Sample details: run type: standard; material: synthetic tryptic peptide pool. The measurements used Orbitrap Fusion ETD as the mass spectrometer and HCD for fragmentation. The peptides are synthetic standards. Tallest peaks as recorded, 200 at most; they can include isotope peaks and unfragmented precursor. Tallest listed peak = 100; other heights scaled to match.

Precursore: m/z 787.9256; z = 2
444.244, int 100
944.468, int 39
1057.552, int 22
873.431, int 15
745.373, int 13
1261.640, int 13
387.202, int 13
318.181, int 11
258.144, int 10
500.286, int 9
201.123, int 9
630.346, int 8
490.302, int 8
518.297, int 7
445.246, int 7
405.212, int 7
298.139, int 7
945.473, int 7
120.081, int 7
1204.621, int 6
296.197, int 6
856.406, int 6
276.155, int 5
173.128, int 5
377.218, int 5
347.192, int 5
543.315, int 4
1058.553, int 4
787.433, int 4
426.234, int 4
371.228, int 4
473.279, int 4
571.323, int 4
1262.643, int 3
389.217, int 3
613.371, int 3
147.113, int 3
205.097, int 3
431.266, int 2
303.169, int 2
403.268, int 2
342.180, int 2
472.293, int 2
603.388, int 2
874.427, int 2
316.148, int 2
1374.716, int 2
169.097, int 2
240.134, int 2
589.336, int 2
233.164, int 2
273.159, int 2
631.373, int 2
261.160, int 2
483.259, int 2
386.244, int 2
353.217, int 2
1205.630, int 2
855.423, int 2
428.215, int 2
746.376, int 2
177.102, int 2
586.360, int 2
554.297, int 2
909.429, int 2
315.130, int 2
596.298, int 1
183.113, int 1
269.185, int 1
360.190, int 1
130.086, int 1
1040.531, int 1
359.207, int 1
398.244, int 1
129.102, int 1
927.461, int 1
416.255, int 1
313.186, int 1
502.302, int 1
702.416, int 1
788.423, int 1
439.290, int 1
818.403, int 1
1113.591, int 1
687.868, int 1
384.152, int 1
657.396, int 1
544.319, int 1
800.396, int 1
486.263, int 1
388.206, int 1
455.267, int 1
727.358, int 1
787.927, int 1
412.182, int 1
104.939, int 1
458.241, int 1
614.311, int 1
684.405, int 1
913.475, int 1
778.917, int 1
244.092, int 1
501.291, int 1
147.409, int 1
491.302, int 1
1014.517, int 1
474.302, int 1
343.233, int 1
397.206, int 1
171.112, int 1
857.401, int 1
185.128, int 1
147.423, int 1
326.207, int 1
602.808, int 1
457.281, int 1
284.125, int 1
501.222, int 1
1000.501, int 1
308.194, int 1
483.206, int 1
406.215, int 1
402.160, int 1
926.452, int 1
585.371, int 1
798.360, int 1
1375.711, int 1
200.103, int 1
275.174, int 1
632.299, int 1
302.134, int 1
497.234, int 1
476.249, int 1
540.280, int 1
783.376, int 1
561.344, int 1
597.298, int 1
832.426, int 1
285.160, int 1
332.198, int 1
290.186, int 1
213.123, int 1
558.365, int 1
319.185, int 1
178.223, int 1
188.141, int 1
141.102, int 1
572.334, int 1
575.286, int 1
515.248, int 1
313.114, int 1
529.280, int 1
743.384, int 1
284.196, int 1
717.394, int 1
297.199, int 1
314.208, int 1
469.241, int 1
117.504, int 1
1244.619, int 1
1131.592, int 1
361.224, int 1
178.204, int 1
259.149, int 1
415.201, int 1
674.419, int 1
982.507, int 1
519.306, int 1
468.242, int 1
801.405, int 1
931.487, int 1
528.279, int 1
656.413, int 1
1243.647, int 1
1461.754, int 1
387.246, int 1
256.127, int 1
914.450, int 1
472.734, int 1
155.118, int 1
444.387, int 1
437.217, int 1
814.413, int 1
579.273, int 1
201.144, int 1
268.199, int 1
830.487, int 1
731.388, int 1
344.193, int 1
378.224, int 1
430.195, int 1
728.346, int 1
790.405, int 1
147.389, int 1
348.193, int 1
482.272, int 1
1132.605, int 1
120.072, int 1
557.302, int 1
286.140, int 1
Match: LSLGFLAQDSVPAEK - firm, 99%
Calculated mass: 1573.8352 Da; Precursor error: +0.9 ppm; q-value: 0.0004; Measured neutral mass: 1573.837 Da; Termini: one end was not made by the enzyme; Stretches of unproven order: none
Marked peaks:
120.081: imm. F
129.102: y_1-H2O
130.086: y_1-NH3
141.102: PA-CO internal
147.113: y_1
169.097: PA internal
171.112: LG internal
173.128: a_2
177.102: GF-CO internal
183.113: b_2-H2O
185.128: LA internal
200.103: AQ internal
201.123: b_2
205.097: GF internal
233.164: FL-CO internal
244.092: QD internal
258.144: y_2-H2O
259.149: y_2-H2O isotope
261.160: FL internal
276.155: y_2
284.125: DSV-H2O internal
296.197: b_3-H2O
297.199: b_3-H2O isotope
298.139: PAE internal
302.134: DSV internal
313.186: LAQ internal
314.208: b_3
315.130: AQD internal
318.181: LGF internal
319.185: LGF internal isotope
332.198: FLA internal
343.233: a_4
347.192: y_3
348.193: y_3 isotope
353.217: b_4-H2O
371.228: b_4
389.217: GFLA internal
397.206: VPAE internal
402.160: AQDS internal
405.212: SLGF internal
406.215: SLGF internal isotope
426.234: y_4-H2O
428.215: y_8-H2O++
430.195: QDSV internal
431.266: LGFL internal
437.217: y_8++
444.244: y_4
445.246: y_4 isotope
472.734: y_9++
490.302: a_5
491.302: a_5 isotope
500.286: b_5-H2O
501.291: b_5-H2O isotope
518.297: b_5
519.306: b_5 isotope
529.280: y_10++
543.315: y_5
544.319: y_5 isotope
602.808: y_11++
613.371: b_6-H2O
630.346: y_6
674.419: a_7
684.405: b_7-H2O
687.868: y_13++
702.416: b_7
727.358: y_7-H2O
728.346: y_7-NH3
731.388: y_14++
745.373: y_7
746.376: y_7 isotope
778.917: prec-H2O++
787.927: prec++
788.423: prec++ isotope
855.423: y_8-H2O
856.406: y_8-NH3
857.401: y_8-NH3 isotope
873.431: y_8
874.427: y_8 isotope
926.452: y_9-H2O
944.468: y_9
945.473: y_9 isotope
1014.517: b_10-H2O
1040.531: y_10-NH3
1057.552: y_10
1058.553: y_10 isotope
1113.591: b_11-H2O
1204.621: y_11
1205.630: y_11 isotope
1244.619: y_12-NH3
1261.640: y_12
1262.643: y_12 isotope
1374.716: y_13
1375.711: y_13 isotope
1461.754: y_14